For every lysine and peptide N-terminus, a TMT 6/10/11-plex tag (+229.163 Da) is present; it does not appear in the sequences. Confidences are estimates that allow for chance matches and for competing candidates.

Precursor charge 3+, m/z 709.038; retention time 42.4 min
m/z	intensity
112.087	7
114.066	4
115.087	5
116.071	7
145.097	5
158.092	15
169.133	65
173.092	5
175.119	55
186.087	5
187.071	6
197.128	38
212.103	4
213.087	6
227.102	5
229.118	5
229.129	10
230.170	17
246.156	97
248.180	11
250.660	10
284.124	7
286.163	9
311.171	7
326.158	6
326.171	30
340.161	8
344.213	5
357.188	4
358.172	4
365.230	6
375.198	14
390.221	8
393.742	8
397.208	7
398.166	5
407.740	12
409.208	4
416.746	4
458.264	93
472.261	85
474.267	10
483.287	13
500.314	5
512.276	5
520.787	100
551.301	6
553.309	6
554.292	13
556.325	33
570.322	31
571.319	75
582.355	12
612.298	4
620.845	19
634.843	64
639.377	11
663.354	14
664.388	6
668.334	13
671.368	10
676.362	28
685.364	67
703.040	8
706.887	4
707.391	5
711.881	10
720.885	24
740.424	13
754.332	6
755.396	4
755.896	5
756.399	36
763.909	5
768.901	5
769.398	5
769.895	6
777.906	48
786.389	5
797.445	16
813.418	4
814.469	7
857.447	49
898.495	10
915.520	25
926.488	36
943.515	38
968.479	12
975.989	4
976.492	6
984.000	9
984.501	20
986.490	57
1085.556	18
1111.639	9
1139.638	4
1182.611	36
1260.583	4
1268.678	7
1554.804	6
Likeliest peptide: NRVGTGEPVETANPVEAR
How sure: 0.99
Modified residues: only the fixed ones
Calculated mass: 2124.1126 Da
Explained intensity: 80%
Protein match: Titin (TTN, A0A5F5PKC5)
Protein positions: 14058-14075
Peak assignments: 112.087 = imm R-NH3, 145.097 = TA-CO internal, 158.092 = y1-NH3, 169.133 = PV-CO internal, 173.092 = TA internal, 175.119 = y1, 186.087 = AN internal, 187.071 = GE internal, 197.128 = PV internal, 212.103 = NP internal, 227.102 = EP internal, 229.118 = VE internal, 229.129 = y2-NH3, 230.170 = cleaved tag, 246.156 = y2, 250.660 = b2++, 284.124 = GEP internal, 286.163 = y5++, 311.171 = NPV internal, 326.171 = EPV internal, 344.213 = b1, 357.188 = y3-H2O, 358.172 = y3-NH3, 375.198 = y3, 397.208 = PVEA internal, 407.740 = b6++, 472.261 = b7++, 474.267 = y4, 483.287 = b2-NH3, 500.314 = b2, 512.276 = b8-NH3++, 520.787 = b8++, 553.309 = y5-H2O, 554.292 = y5-NH3, 570.322 = b9++, 571.319 = y5, 582.355 = b3-NH3, 612.298 = PVETAN internal, 634.843 = b10++, 639.377 = b4-NH3, 668.334 = y6-NH3, 676.362 = b11-H2O++, 685.364 = y6, 703.040 = precursor-H2O+++, 711.881 = b12-H2O++, 720.885 = b12++, 740.424 = b5-NH3, 756.399 = y7, 768.901 = b13-H2O++, 769.398 = b13-NH3++, 769.895 = b13-NH3++ iso1, 777.906 = b13++, 797.445 = b6-NH3, 814.469 = b6, 857.447 = y8, 915.520 = a7, 926.488 = b7-NH3, 943.515 = b7, 968.479 = y9-H2O, 986.490 = y9, 1085.556 = y10, 1111.639 = a9, 1139.638 = b9, 1182.611 = y11, 1268.678 = b10, 1554.804 = b13

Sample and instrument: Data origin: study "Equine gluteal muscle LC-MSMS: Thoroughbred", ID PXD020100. Sample origin: Equus caballus. Experimental condition: strain: Thoroughbred; material: gluteus medius muscle; mixed groups: 5 RER-susceptible and 5 control horses in one TMT11 multiplex. Proteins were cut into peptides with trypsin. Which instrument? Q Exactive HF.